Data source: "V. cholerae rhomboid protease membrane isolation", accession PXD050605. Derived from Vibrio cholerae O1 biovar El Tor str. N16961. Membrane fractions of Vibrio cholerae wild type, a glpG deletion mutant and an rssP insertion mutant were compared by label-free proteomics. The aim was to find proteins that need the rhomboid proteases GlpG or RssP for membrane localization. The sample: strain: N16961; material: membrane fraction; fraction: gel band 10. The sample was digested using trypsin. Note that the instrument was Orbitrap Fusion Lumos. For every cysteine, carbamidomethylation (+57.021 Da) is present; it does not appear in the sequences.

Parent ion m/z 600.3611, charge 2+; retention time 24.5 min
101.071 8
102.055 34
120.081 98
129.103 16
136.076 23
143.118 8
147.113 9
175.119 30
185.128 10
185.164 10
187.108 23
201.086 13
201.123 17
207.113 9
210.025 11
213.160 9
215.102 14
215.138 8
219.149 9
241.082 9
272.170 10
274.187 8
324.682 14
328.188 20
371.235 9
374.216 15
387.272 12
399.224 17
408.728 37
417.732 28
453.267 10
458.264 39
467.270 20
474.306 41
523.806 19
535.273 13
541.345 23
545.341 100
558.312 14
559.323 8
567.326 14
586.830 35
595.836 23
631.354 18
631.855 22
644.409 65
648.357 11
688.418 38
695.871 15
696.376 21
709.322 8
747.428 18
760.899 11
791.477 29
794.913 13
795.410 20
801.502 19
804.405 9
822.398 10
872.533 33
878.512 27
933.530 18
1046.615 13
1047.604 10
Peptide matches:
#1 DVIALFGLVPR - 99%
Monoisotopic mass: 1198.7074 Da
Mass error: +0.2 ppm
Cleavages seen: 8 of 10
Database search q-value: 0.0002
Source protein: DOPA-dioxygenase-related protein (VC_0788, Q9KTU9)
Order not shown by the fragments: D1-V2, G7-L8
Peak annotations:
m/z 175.119: y1
m/z 272.170: y2
m/z 371.235: y3
m/z 541.345: y5
m/z 688.418: y6
m/z 801.502: y7
m/z 872.533: y8
m/z 215.102: b2
m/z 328.188: b3
m/z 399.224: b4
m/z 187.108: a2
m/z 120.081: imm. F